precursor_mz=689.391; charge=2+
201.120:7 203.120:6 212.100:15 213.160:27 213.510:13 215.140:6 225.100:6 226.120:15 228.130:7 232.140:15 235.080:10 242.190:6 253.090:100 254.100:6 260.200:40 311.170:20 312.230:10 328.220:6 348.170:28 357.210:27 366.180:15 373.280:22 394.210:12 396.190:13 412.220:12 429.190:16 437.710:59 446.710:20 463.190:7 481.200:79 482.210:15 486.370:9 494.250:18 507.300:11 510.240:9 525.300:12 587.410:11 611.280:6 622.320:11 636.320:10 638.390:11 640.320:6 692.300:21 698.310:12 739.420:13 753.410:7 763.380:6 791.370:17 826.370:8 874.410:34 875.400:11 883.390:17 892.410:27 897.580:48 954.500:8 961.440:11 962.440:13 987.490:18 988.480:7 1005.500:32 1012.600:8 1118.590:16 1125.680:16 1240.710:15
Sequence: HDLDPNVTIILK
Match probability: 99%
PTMs: none
Elemental formula: C62H104N16O19
Bonds covered: 9 of 11
Neutral mass: 1376.767 Da
Identified fragments: internal TI (215.140), a2 (225.100), b2-H2O (235.080), b2 (253.090), y2 (260.200), internal PNV (311.170), internal TII (328.220), b3-H2O (348.170), b3 (366.180), y3 (373.280), b7++ (396.190), internal PNVT (412.220), b8-H2O++ (437.710), b8++ (446.710), b4-H2O (463.190), b4 (481.200), y4 (486.370), b9-H2O++ (494.250), internal PNVTI (525.300), y5 (587.410), internal PNVTII (638.390), b6 (692.300), b7 (791.370), b8-H2O (874.410), b8-NH3 (875.400), b8 (892.410), y8 (897.580), b9-H2O (987.490), b9-NH3 (988.480), b9 (1005.500), y9 (1012.600), b10 (1118.590), y10 (1125.680), y11 (1240.710)

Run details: The sample under study is from Rattus norvegicus. Peptides were produced with trypsin as the protease. For these measurements the instrument was Q Exactive HF-X.